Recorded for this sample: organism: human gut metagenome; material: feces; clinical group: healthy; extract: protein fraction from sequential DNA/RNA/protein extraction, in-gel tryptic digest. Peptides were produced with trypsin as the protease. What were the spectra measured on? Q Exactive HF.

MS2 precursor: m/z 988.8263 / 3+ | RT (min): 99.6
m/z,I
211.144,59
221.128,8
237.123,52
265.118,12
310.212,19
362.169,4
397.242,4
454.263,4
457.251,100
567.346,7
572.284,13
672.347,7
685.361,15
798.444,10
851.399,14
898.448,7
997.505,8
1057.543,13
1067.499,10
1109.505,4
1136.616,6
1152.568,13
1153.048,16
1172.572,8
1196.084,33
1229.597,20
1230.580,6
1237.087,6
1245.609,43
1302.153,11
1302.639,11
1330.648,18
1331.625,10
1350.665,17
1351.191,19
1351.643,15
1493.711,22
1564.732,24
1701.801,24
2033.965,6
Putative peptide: TYPIVSGIMTTVHAYTGDQMILDGPQR, very high, 99%
Modifications: none
Formula: C130H206N34O41S2
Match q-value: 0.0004
Stretches of unproven order: T1-Y2, G7-I8, M9-V12, Q19-M20, G24-P25, Q26-R27
Assignments: y4 at 457.25 | y5 at 572.28 | y6 at 685.36 | y7 at 798.44 | y9 at 1057.54 | y10 at 1172.57 | y11 at 1229.60 | y12 at 1330.65 | y13 at 1493.71 | y14 at 1564.73 | y15 at 1701.80 | y15^2 at 851.40 | y19^2 at 1067.50 | y21^2 at 1152.57 | y22^2 at 1196.08 | y23^2 at 1245.61 | y24^2 at 1302.15 | y25^2 at 1350.67 | b2 at 265.12 | b3 at 362.17 | b25^2 at 1331.63 | y23-17^2 at 1237.09 | a2 at 237.12 | int(PI) at 211.14 | int(PIV) at 310.21 | int(PIVS) at 397.24 | int(PIVSG) at 454.26 | int(PIVSGI) at 567.35